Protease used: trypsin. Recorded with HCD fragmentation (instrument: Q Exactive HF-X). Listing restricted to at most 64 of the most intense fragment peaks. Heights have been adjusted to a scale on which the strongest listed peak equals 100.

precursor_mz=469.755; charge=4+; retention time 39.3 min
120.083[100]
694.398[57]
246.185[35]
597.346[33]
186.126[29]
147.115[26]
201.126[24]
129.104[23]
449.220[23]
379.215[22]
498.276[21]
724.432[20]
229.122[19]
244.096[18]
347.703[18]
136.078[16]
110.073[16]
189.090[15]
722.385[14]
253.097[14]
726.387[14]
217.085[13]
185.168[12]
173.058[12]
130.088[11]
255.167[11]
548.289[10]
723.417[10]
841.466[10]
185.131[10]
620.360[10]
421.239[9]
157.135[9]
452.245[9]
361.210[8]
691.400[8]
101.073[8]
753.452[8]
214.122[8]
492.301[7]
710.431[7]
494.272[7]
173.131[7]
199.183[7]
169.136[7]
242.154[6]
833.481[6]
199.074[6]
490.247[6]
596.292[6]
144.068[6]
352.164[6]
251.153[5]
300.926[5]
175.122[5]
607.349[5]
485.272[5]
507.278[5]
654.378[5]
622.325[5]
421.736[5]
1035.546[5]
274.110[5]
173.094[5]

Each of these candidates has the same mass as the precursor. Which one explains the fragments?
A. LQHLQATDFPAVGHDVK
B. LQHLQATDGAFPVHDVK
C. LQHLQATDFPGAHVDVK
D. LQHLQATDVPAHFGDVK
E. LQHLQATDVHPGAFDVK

B; LQHLQATDGAFPVHDVK.

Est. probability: 99%
Peak assignments:
101.073,Q immonium
110.073,H immonium
120.083,F immonium
129.104,y1-H2O
130.088,y1-NH3
147.115,y1
173.058,internal DG
173.094,internal AT
189.090,internal TD-CO
199.074,internal TD-H2O
217.085,internal TD
242.154,b2
244.096,internal DGA
246.185,y2
251.153,internal HL
253.097,internal HD
274.110,internal TDG
347.703,y6++
352.164,internal VHD
361.210,y3
379.215,b3
421.239,y7++
449.220,internal PVHD
485.272,y9++
492.301,b4
498.276,y4
507.278,internal QHLQ
548.289,internal PVHDV
597.346,y5
620.360,b5
691.400,b6
694.398,y6
841.466,y7
1035.546,b10